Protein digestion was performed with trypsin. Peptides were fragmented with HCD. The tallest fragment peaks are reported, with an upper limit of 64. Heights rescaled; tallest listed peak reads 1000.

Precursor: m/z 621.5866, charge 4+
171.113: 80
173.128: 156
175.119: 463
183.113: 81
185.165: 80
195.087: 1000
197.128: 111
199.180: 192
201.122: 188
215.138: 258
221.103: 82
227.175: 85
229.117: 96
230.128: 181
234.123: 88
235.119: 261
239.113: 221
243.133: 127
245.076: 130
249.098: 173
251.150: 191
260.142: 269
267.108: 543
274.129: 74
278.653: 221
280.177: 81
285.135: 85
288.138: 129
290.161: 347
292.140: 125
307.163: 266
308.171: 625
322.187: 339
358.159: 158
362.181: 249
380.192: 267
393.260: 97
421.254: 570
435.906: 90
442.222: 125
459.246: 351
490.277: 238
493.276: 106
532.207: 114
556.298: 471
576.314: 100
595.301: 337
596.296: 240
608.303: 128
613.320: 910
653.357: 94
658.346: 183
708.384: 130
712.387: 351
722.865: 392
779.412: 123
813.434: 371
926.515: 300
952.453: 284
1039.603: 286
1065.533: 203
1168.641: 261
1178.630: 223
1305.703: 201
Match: HGIIC[Propionamide]IEDLIHEILTVGPHFR
Posterior probability: 0.90
Alternative assignments: -
Modifications: propionamide on C5; Chemical formula: C113H179N31O30S; Calculated mass: 2482.3155 Da; Mass error: +0.7 ppm; Matched intensity: 95%; Cleavages seen: 18 of 20
What each peak is: 171.113 is GI internal; 173.128 is TV-CO internal; 175.119 is y1; 183.113 is TV-H2O internal; 195.087 is b2; 197.128 is LT-H2O internal; 199.180 is II-CO internal; 201.122 is TV internal; 215.138 is LT internal; 227.175 is II internal; 229.117 is DL internal; 230.128 is y3^2; 235.119 is PH internal; 239.113 is HE-CO internal; 243.133 is IE internal; 245.076 is ED internal; 249.098 is HE-H2O internal; 251.150 is IH internal; 260.142 is IC[Propionamide]-CO internal; 267.108 is HE internal; 278.653 is y4^2; 280.177 is a3; 285.135 is HF internal; 288.138 is IC[Propionamide] internal; 290.161 is b3-H2O; 292.140 is GPH internal; 307.163 is y5^2; 308.171 is b3; 322.187 is y2; 358.159 is IED internal; 362.181 is IHE-H2O internal; 380.192 is IHE internal; 393.260 is a4; 421.254 is b4; 435.906 is y11^3; 442.222 is y3-NH3; 459.246 is y3; 493.276 is LIHE internal; 532.207 is C[Propionamide]IED internal; 556.298 is y4; 576.314 is y10-NH3^2; 595.301 is b5; 596.296 is y5-NH3; 613.320 is y5; 653.357 is y11^2; 658.346 is b11^2; 708.384 is b6; 712.387 is y6; 722.865 is b12^2; 779.412 is b13^2; 813.434 is y7; 926.515 is y8; 952.453 is b8; 1039.603 is y9; 1065.533 is b9; 1168.641 is y10; 1178.630 is b10; 1305.703 is y11